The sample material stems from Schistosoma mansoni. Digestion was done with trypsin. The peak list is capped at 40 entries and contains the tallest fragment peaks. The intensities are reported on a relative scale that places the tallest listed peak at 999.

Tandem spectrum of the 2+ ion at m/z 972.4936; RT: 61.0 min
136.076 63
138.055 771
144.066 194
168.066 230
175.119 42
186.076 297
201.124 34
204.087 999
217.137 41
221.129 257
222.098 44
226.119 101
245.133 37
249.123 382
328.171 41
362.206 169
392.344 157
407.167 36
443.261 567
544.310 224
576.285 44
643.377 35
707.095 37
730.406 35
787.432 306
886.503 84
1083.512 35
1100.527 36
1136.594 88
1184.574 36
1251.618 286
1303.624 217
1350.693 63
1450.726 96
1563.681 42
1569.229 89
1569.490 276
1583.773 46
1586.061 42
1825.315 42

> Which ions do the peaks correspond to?
443.261 y4; 544.310 y5 +T; 643.377 y6 +V; 730.406 y7 +S; 787.432 y8 +G; 886.503 y9 +V; 1136.594 y11 +YS; 1251.618 y12 +D; 1350.693 y13 +V; 249.123 b2 +TF; 362.206 b3 +I; 201.124 y2-NH3; 576.285 b5-H2O; 221.129 a2; 136.076 Imm-Y

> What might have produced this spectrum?
TFIMTVDYSVGSVTPQAK, probability 99%

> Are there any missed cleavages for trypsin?
None.

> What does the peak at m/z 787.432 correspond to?
At m/z 787.432: y8, corresponding to the last 8 residues (GSVTPQAK), charge 1+.

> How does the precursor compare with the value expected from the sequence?
The expected m/z is 972.4928, making the error +0.8 ppm.

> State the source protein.
non-specific serine/threonine protein kinase (A0A5K4ELN3), residues 428 to 445; it is shared, with other genes numbering 1.